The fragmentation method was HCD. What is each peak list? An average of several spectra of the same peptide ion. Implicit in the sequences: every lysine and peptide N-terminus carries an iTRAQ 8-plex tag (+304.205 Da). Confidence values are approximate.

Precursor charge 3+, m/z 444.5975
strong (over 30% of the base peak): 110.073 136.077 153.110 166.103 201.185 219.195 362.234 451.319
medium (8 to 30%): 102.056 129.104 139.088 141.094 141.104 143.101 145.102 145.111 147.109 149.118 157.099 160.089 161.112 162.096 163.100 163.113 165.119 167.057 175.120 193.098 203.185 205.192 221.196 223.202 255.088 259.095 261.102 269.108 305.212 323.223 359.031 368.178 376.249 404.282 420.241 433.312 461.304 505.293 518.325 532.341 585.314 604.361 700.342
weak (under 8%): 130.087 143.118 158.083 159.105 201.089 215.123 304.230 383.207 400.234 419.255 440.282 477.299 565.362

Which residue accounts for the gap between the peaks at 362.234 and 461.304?
The peaks are 99.070 apart, matching valine (V) with residue mass 99.068.

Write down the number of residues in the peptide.
It has 7 residues.

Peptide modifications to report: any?
No.

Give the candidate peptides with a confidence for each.
#1 GVAEGYK, near certain

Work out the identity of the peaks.
102.056 E immonium
136.077 Y immonium
305.212 intact tag
362.234 b1
433.312 a2
451.319 y1
461.304 b2
532.341 b3

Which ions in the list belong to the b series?
b1, b2 and b3.

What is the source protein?
Phenylalanine--tRNA ligase beta subunit (pheT, P07395), residues 748 to 754.